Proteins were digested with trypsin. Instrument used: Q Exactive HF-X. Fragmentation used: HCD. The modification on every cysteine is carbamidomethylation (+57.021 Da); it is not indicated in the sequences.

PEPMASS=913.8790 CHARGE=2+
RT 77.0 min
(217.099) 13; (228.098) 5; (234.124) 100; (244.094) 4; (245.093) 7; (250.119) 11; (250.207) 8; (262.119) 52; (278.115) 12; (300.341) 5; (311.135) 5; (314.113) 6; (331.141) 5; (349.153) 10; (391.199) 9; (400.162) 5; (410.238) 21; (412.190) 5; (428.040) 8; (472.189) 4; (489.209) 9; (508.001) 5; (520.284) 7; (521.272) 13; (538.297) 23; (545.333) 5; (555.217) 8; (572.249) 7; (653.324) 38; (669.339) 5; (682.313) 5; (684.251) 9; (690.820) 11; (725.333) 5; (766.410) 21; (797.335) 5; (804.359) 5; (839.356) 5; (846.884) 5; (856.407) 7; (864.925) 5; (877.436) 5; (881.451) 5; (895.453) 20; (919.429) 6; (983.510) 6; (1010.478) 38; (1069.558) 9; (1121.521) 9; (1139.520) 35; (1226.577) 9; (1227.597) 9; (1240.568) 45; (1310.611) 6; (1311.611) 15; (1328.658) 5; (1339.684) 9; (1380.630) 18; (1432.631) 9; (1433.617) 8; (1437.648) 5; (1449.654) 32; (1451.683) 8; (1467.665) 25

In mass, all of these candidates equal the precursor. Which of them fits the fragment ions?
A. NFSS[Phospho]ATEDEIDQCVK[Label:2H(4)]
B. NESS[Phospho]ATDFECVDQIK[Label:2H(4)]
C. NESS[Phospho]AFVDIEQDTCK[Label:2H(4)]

NFSS[Phospho]ATEDEIDQCVK[Label:2H(4)], option A. Matched b and y ions: 12 for A, 3 for B and 1 for C.

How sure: 0.98
Ion assignments: 234.124 (a2+), 244.094 (DQ internal), 245.093 (b2-NH3+), 250.207 (y2+), 262.119 (b2+), 331.141 (b3-H2O+), 349.153 (b3+), 410.238 (y3+), 489.209 (b5-H3PO4+), 520.284 (y4-H2O+), 521.272 (y4-NH3+), 538.297 (y4+), 653.324 (y5+), 690.820 (y12-H3PO4++), 766.410 (y6+), 877.436 (y7-H2O+), 895.453 (y7+), 1010.478 (y8+), 1121.521 (y9-H2O+), 1139.520 (y9+), 1240.568 (y10+), 1311.611 (y11+), 1380.630 (y12-H3PO4+), 1467.665 (y13-H3PO4+)